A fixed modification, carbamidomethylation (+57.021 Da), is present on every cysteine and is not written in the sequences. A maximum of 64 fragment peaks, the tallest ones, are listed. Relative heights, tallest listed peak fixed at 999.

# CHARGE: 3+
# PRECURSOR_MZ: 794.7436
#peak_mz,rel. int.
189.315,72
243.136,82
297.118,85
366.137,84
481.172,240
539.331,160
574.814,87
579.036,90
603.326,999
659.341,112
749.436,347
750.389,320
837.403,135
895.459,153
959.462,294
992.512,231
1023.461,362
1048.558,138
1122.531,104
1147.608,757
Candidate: GITNLHIPSDVIVDASM[+15.9949]PAM[+15.9949]IR
Assignment confidence: highly likely
PTMs: oxidation on M17 and oxidation on M20
Calculated monoisotopic mass: 2381.2083 Da
Precursor error: +0.3 ppm
Bond coverage: 7 of 21
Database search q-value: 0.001
Order taken from the database: G1-I7, P8-D10, D14-A15, S16-M17, P18-R22
Ions assigned:
603.326 y5
1147.608 b11
1023.461 y9
749.436 b7
959.462 y9-CH4SO
539.331 y5-CH4SO
1048.558 b10
837.403 y7
659.341 y12-NH3²⁺
1122.531 y10

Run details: Species of origin: Pseudomonas aeruginosa BWHPSA046. The sample: strain: PAO1; material: total cell lysate; extract: streptavidin enrichment of desthiobiotin-clicked proteins. The proteins were cleaved with trypsin. Instrument used: Q Exactive Plus. Note that fragments of known charge are reported as if singly charged.